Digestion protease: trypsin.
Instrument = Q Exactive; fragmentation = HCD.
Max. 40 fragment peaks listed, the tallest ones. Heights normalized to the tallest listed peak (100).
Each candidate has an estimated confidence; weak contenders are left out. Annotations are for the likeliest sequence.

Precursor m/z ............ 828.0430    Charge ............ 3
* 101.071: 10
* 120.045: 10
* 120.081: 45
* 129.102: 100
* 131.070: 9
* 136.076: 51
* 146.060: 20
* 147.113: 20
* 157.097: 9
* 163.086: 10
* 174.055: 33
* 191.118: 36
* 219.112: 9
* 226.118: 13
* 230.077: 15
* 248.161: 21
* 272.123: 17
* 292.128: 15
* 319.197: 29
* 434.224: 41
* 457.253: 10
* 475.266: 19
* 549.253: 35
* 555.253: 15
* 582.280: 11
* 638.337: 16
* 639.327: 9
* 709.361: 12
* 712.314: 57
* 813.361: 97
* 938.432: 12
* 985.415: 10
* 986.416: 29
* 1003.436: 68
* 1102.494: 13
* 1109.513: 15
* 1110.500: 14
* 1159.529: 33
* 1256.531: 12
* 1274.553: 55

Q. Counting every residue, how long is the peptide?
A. 22 amino acid residues.

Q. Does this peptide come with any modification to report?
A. Yes, the peptide bears oxidation to kynurenine on W15.

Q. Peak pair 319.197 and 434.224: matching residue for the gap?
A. Between the peaks lies a gap of 115.027, matching aspartate (D), for which the residue mass is 115.027.

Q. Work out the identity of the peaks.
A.
101.07: imm(Q)
120.08: imm(F)
129.10: y1-H2O
136.08: imm(Y)
147.11: y1
157.10: internal-GV
191.12: a2
219.11: b2
230.08: internal-ND
248.16: y2
272.12: internal-GVD
292.13: internal-QY
319.20: y3
434.22: y4
457.25: b4-H2O
475.27: b4
549.25: y5
555.25: b10^2
638.34: b5
709.36: b6
712.31: y6
813.36: y7
938.43: b8
985.42: y8-H2O
986.42: y8-NH3
1003.44: y8
1102.49: y9
1109.51: b10
1159.53: y10
1256.53: y11-H2O
1274.55: y11

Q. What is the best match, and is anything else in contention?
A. AFKQYANDNGVDGVW[+3.9949]TYDDATK (fairly confident, 90%)

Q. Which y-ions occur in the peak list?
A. y1, y2, y3, y4, y5, y6, y7, y8, y9, y10 and y11.

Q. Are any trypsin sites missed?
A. 1 left uncut: after K3.

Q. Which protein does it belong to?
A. Immunoglobulin G-binding protein G (spg, P06654, Streptococcus sp.), residues 325 to 346.

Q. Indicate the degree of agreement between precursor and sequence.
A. Theory gives m/z 828.0434; the error is then -0.5 ppm.